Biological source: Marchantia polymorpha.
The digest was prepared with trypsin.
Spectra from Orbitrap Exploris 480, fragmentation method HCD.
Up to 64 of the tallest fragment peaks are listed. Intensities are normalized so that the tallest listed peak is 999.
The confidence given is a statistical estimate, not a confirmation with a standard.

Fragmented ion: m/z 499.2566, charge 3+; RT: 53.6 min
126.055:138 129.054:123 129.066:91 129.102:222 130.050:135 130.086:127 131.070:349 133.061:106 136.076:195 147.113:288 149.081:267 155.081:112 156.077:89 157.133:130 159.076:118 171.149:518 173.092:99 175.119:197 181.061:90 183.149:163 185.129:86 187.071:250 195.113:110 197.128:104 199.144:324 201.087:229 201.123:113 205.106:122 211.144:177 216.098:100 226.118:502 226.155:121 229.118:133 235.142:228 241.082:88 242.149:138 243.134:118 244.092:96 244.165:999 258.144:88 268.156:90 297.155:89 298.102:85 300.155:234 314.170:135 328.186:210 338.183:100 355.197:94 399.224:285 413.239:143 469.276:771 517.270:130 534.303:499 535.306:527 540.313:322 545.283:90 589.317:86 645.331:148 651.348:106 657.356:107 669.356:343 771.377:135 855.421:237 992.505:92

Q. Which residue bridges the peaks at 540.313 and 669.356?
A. Gap of 129.043 observed, consistent with residue mass 129.043 for glutamate (E).

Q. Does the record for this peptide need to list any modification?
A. No reportable modification.

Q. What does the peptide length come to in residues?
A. 14 residues.

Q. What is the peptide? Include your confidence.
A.
1. VVEALEGEEAPQPK	0.99

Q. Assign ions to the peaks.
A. 129.102 is y1-H2O+; 130.086 is y1-NH3+; 147.113 is y1+; 171.149 is a2+; 199.144 is b2+; 226.155 is y2-H2O+; 235.142 is y4++; 244.165 is y2+; 297.155 is internal APQ; 300.155 is internal VEA; 314.170 is internal EAL; 328.186 is b3+; 355.197 is y3-NH3+; 399.224 is b4+; 413.239 is internal VEAL; 469.276 is y4+; 540.313 is y5+; 651.348 is y6-H2O+; 669.356 is y6+; 855.421 is y8+

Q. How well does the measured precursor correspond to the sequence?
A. Taking 499.2595 as the calculated m/z, the error equals -5.8 ppm.

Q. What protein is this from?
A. Tudor domain-containing protein (Mp_3g13850, A0AAF6B0I9), residues 1094 to 1107; number of other genes with the same peptide: 1.

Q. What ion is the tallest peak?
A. m/z 244.165, ion y2+, the last 2 residues (PK), charge 1+.